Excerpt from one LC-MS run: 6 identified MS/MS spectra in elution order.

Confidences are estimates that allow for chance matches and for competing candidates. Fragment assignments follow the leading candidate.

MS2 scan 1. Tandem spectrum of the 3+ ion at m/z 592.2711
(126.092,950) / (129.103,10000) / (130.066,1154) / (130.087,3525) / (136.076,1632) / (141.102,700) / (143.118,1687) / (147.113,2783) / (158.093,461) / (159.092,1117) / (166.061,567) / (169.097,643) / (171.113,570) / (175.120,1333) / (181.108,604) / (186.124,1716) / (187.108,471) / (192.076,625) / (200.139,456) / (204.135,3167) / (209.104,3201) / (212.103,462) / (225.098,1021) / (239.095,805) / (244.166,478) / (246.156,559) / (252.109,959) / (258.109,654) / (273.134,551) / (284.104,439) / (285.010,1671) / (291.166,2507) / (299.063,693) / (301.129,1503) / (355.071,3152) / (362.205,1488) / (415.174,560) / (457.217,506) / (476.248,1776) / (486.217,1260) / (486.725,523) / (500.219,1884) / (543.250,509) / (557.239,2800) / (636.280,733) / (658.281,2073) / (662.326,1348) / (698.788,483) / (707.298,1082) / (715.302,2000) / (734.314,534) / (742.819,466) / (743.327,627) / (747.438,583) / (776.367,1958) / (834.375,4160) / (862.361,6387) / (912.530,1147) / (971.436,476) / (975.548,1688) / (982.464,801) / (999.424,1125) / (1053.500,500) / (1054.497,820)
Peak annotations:
* 147.113 = y1+ +K
* 204.135 = y2+ +G
* 291.166 = y3+ +S
* 362.205 = y4+ +A
* 476.248 = y5+ +N
* 662.326 = y6+ +W
* 776.367 = y7+ +N
* 457.217 = y8++ +H
* 258.109 = b3+ +[Formyl]-GAT
* 543.250 = b5+ +ER
* 658.281 = b6+ +D
* 715.302 = b7+ +G
* 862.361 = b8+ +F
* 999.424 = b9+ +H
* 500.219 = b9++
* 557.239 = b10++ +N
* 707.298 = b12++ +WN
* 742.819 = b13++ +A
* 129.103 = y1-H2O+
* 130.087 = y1-NH3+
* 186.124 = y2-H2O+
* 187.108 = y2-NH3+
* 698.788 = b12-NH3++
* 734.314 = b13-NH3++
* 834.375 = a8+
* 971.436 = a9+
* 252.109 = internal-HN
* 273.134 = internal-NW-CO
* 301.129 = internal-NW
* 415.174 = internal-NWN
* 159.092 = immonium W
* 743.327 = b13++ M+1
Best candidate: [Formyl]-GATERDGFHNWNASGK (confidence 0.85)

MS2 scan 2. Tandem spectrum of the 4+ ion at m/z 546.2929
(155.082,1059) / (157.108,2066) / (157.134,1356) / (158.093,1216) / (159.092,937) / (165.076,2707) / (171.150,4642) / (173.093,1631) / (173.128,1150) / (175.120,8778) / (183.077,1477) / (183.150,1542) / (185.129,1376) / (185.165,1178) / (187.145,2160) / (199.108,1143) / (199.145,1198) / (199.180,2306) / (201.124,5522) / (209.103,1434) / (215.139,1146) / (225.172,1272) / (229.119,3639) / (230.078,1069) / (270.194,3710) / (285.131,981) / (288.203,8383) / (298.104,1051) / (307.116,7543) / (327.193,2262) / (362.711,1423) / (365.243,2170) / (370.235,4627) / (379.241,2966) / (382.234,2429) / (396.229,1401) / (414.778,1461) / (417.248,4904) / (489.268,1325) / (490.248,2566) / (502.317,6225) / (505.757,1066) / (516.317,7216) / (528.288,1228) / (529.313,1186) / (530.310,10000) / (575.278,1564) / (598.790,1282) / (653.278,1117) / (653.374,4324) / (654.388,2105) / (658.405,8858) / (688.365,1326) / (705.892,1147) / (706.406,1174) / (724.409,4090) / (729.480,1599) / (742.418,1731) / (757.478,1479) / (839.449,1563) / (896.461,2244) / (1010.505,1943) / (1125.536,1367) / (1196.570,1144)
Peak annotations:
* 175.120 = y1+ +R
* 288.203 = y2+ +L
* 417.248 = y3+ +E
* 516.317 = y4+ +V
* 653.374 = y5+ +H
* 327.193 = y5++
* 724.409 = y6+ +A
* 362.711 = y6++
* 839.449 = y7+ +D
* 896.461 = y8+ +G
* 1010.505 = y9+ +N
* 505.757 = y9++
* 1125.536 = y10+ +D
* 1196.570 = y11+ +A
* 598.790 = y11++
* 270.194 = b2+ +RL
* 530.310 = b4+ +PY
* 658.405 = b5+ +K
* 757.478 = b6+ +V
* 379.241 = b6++
* 157.108 = y1-H2O+
* 158.093 = y1-NH3+
* 706.406 = y6-H2O+
* 370.235 = b6-H2O++
* 502.317 = a4+
* 729.480 = a6+
* 171.150 = internal-VV-CO
* 199.145 = internal-VV
* 201.124 = internal-VE-CO
* 209.103 = internal-AH
* 229.119 = internal-VE
* 230.078 = internal-DN
Best candidate: RLPYKVVEADNGDAHVELR isolated at M+1 (confidence 0.99)

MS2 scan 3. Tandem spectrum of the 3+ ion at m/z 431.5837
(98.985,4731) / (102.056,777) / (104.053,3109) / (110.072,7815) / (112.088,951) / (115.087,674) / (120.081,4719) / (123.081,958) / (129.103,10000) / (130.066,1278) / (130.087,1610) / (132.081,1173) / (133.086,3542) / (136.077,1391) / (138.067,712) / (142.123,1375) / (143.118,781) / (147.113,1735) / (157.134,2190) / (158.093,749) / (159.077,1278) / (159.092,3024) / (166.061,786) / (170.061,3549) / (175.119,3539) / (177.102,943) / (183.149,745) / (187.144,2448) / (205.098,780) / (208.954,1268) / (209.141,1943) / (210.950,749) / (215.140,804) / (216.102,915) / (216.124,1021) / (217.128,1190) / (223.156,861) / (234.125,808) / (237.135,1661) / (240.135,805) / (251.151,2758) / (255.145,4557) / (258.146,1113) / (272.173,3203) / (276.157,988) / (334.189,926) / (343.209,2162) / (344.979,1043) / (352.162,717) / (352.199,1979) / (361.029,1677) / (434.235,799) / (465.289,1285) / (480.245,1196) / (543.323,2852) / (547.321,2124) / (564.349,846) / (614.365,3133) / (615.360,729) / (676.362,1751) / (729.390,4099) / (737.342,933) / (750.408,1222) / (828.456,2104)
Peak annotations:
* 175.119 = y1+ +R
* 272.173 = y2+ +P
* 343.209 = y3+ +A
* 543.323 = y5+ +LS
* 614.365 = y6+ +A
* 729.390 = y7+ +N[Deamidated]
* 828.456 = y8+ +V
* 215.140 = b2+ +LT
* 465.289 = b4+ +LH
* 564.349 = b5+ +V
* 750.408 = b7+ +N[Deamidated]A
* 158.093 = y1-NH3+
* 255.145 = y2-NH3+
* 187.144 = a2+
* 334.189 = internal-TLH-H2O
* 352.162 = internal-HVN[Deamidated]
* 352.199 = internal-TLH
* 110.072 = immonium H
* 112.088 = immonium R-NH3
Best candidate: LTLHVN[Deamidated]ALSAPR (confidence 0.95)

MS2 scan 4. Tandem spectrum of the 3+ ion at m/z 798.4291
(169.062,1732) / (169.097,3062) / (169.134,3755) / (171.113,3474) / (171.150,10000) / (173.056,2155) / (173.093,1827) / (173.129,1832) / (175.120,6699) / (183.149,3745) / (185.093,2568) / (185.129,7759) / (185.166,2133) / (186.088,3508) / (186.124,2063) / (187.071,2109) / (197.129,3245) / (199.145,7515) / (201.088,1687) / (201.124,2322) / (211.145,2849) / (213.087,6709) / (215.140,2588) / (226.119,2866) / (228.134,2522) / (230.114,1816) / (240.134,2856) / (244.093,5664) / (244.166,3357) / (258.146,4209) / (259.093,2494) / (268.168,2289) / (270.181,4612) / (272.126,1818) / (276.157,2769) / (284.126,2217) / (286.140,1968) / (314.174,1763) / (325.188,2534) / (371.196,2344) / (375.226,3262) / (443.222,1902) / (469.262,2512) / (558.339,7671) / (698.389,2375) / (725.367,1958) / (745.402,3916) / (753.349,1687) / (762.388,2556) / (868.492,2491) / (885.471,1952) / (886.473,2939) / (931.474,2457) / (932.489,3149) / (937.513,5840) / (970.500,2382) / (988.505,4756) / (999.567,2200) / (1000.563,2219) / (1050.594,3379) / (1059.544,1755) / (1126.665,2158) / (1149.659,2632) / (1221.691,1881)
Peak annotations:
* 276.157 = y2+ +EK
* 375.226 = y3+ +V
* 745.402 = y7+
* 931.474 = y9+ +GE
* 988.505 = y10+ +G
* 1059.544 = y11+ +A
* 185.129 = b2+ +AL
* 314.174 = b3+ +E
* 443.222 = b4+ +E
* 937.513 = b8+
* 469.262 = b8++
* 1050.594 = b9+ +I
* 1149.659 = b10+ +V
* 258.146 = y2-H2O+
* 970.500 = y10-H2O+
* 186.088 = internal-AGG
* 244.093 = internal-GGE
* 272.126 = internal-GS[Formyl]V
* 371.196 = internal-GS[Formyl]VV
Best candidate: ALEEPIRQIVANAGGEGS[Formyl]VVVEK (confidence 0.85)

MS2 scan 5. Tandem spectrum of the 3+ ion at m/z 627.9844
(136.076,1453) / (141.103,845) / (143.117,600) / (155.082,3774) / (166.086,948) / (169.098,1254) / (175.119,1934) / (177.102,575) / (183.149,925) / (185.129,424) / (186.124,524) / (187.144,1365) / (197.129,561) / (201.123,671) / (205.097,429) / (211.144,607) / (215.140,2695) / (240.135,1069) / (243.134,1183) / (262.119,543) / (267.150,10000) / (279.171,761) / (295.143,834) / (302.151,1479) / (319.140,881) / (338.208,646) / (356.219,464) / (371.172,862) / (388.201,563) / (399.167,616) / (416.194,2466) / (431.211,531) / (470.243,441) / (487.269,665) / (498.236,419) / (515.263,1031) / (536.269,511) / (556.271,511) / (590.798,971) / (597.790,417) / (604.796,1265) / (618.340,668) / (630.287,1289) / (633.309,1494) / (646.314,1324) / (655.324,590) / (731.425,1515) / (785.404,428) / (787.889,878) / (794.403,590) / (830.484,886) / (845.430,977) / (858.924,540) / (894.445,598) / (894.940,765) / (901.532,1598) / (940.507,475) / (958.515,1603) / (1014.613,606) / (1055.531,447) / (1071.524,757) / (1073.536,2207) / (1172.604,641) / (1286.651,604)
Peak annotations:
* 166.086 = y1+ +F
* 279.171 = y2+ +L
* 845.430 = y7+
* 958.515 = y8+ +L
* 1073.536 = y9+ +D
* 1172.604 = y10+ +V
* 1286.651 = y11+ +N
* 794.403 = y14++ +PGF
* 295.143 = b2+ +FF
* 858.924 = b15++
* 940.507 = y8-H2O+
* 1055.531 = y9-H2O+
* 785.404 = y14-H2O++
* 431.211 = b4-H2O+
* 267.150 = a2+
* 302.151 = internal-FPG
* 319.140 = internal-GFN
* 416.194 = internal-PGFN
* 515.263 = internal-PGFNV
* 630.287 = internal-PGFNVD
Best candidate: FFPGFNVDLGRDHTLF (confidence 0.99)

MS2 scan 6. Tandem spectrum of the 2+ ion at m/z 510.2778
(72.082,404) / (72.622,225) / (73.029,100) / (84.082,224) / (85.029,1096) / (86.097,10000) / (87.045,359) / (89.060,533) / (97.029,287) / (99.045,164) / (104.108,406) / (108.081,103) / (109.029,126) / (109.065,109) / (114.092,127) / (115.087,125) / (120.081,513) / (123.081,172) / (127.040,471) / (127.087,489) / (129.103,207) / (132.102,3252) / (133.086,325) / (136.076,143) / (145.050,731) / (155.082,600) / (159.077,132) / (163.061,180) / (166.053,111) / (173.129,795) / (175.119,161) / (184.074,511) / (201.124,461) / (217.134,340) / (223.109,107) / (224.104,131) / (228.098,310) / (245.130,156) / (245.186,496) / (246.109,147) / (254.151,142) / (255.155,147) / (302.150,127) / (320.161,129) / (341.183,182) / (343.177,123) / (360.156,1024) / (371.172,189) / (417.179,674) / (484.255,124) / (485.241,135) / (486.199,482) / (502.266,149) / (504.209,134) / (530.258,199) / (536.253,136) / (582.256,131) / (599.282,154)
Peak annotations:
* 132.102 = y1+ +L
* 245.186 = y2+ +L
* 155.082 = b2+ +GP
* 302.150 = b3+ +F
* 417.179 = b4+ +D
* 530.258 = b5+ +L
* 114.092 = y1-H2O+
* 599.282 = b6-H2O+
* 127.087 = a2+
* 502.266 = a5+
* 159.077 = internal-SA
* 173.129 = internal-LS-CO
* 201.124 = internal-LS
* 217.134 = internal-PF-CO
* 228.098 = internal-SAS-H2O
* 245.130 = internal-PF
* 246.109 = internal-SAS
* 360.156 = internal-PFD
* 86.097 = immonium L/I
* 120.081 = immonium F
Best candidate: GPFDLSASLL (confidence 0.99)

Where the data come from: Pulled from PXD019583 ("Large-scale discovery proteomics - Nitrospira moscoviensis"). Source organism: Nitrospira moscoviensis. Protein digestion was performed with trypsin. The data come from Q Exactive.